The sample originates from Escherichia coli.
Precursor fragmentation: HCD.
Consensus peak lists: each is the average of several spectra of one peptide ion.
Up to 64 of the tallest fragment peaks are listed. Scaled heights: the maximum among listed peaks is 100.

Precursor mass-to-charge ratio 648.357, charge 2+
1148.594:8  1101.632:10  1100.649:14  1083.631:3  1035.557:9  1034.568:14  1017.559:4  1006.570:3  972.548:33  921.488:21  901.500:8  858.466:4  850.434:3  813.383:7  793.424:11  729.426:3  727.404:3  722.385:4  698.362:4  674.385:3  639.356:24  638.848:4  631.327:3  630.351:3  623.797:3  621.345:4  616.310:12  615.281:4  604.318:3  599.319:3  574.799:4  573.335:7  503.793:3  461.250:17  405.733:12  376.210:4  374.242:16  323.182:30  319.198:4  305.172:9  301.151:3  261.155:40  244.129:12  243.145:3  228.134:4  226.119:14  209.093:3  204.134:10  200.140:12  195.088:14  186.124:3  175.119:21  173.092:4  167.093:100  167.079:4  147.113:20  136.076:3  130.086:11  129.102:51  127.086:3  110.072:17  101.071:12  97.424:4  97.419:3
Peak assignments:
101.071,Imm-Q
110.072,Imm-H
129.102,y1-H2O
130.086,y1-NH3
147.113,y1
243.145,y2-H2O
244.129,y2-NH3
261.155,y2
301.151,int. TAQ
374.242,y3
573.335,y5
604.318,b5-H2O
639.356,precursor-H2O²⁺
674.385,y6
901.500,y8
972.548,y9
1017.559,b9-H2O
1035.557,b9
1100.649,y10
Candidate sequences:
1. (cm)-HKANLTAQINK | very high, 99%
Modifications: carboxymethylation on the N-terminus | Elemental formula: C55H94N18O18 | Calculated monoisotopic mass: 1294.6993 Da | Share of listed intensity explained: 41% | Bond coverage: 8 of 10 | Source protein: Small ribosomal subunit protein bS20 (rpsT, P0A7U7) | Protein's organism: Escherichia coli | Residues the ladder does not order: N4-L5, A7-Q8